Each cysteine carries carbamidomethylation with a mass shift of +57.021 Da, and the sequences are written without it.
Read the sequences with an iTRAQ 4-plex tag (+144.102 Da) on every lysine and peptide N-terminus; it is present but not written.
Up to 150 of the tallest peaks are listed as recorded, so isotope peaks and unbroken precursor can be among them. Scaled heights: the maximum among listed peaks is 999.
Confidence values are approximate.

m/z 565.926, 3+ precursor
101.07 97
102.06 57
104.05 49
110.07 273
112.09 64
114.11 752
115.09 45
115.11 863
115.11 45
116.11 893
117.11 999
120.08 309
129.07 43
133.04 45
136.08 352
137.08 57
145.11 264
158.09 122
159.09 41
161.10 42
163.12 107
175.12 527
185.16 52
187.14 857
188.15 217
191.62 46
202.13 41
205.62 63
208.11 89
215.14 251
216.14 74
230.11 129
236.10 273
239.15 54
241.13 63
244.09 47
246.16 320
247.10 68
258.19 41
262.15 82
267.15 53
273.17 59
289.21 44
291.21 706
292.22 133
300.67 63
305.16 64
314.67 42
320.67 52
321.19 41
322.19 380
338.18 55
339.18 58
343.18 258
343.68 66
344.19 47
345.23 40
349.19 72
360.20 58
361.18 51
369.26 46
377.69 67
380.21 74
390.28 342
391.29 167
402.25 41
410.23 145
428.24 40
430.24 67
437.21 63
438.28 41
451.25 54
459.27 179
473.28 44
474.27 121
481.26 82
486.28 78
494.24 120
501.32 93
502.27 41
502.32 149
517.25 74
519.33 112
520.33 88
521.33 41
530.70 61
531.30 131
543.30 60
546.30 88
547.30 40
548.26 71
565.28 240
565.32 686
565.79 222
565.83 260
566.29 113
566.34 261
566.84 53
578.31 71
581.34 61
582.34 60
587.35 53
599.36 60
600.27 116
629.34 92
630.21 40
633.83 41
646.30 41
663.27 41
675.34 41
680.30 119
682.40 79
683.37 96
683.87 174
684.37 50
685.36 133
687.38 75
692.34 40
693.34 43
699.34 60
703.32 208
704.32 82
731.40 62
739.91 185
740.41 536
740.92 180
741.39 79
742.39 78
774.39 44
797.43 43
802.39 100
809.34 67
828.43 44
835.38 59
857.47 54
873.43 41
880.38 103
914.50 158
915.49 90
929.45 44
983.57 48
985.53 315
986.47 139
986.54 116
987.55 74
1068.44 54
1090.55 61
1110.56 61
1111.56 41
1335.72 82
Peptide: QHAFGMAENEDFR (99%)
PTMs: only the fixed ones
Chemical formula: C70[13C]3H106N21[15N]O23S
Explained intensity: 34%
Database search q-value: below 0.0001
Protein: Synapsin-2 (Syn2, Q64332)
Protein positions: 188-200
Protein's organism: Mus musculus
Matched peaks: 175.12 is y1 +R, 322.19 is y2 +F, 437.21 is y3 +D, 680.30 is y5 +NE, 809.34 is y6 +E, 880.38 is y7 +A, 1068.44 is y9 +GM, 273.17 is b1 +Q, 410.23 is b2 +H, 205.62 is b2^2, 481.26 is b3 +A, 241.13 is b3^2, 314.67 is b4^2 +F, 685.36 is b5 +G, 343.18 is b5^2, 158.09 is y1-NH3, 305.16 is y2-NH3, 663.27 is y5-NH3, 101.07 is immonium Q, 102.06 is immonium E, 104.05 is immonium M, 110.07 is immonium H, 112.09 is immonium R-NH3, 120.08 is immonium F, 145.11 is whole tag, 114.11 is reporter, 115.11 is reporter, 115.11 is reporter, 116.11 is reporter, 117.11 is reporter, 343.68 is b5^2 iso1

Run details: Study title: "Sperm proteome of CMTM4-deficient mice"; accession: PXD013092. The sample analysed here came from Mus musculus. Sample details: material: sperm; itraq mix: Cmtm4 knockout and wild type. The protein sample was treated with trypsin for digestion. The instrument in this experiment was Q Exactive.